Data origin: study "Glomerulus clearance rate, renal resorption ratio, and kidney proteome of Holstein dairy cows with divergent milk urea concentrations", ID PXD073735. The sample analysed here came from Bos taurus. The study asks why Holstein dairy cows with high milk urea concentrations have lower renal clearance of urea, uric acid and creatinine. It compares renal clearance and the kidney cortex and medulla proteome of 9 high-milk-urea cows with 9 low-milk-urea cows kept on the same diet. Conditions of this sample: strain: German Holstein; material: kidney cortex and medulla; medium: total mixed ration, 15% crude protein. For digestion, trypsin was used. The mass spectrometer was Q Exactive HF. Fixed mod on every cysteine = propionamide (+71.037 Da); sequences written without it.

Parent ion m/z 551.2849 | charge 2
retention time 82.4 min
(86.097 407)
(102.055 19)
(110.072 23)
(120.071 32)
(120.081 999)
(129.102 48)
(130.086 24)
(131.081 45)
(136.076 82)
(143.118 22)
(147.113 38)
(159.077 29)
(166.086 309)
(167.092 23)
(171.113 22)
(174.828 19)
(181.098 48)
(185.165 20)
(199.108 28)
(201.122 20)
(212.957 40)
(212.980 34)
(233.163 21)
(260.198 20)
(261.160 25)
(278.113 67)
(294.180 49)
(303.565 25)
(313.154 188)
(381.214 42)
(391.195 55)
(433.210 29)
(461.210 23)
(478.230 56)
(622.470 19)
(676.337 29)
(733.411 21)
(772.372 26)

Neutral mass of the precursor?
The value is 1100.555 Da, the product of (m/z − 1.00728) and 2.

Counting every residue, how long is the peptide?
Residue count: 9.

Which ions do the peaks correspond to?
- 166.086: y1 +F
- 313.154: y2 +F
- 278.113: b2 +YN
- 391.195: b3 +L
- 478.230: b4 +S
- 676.337: b6 +PT
- 461.210: b4-NH3
- 171.113: int PT-CO
- 181.098: int PT-H2O
- 199.108: int PT
- 201.122: int LS
- 233.163: int IF-CO
- 261.160: int IF
- 86.097: imm L/I
- 120.081: imm F
- 136.076: imm Y
- 167.092: y1 13C

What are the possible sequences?
1. YNLSPTIFF, 99%

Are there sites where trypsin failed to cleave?
The peptide contains none.

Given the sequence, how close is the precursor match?
The error is +0.9 ppm, given a calculated m/z of 551.2844.

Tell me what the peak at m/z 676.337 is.
m/z 676.337: b6, the first 6 residues (YNLSPT), charge 1+.

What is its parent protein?
Sorbitol dehydrogenase (SORD, Q58D31), residues 110 to 118.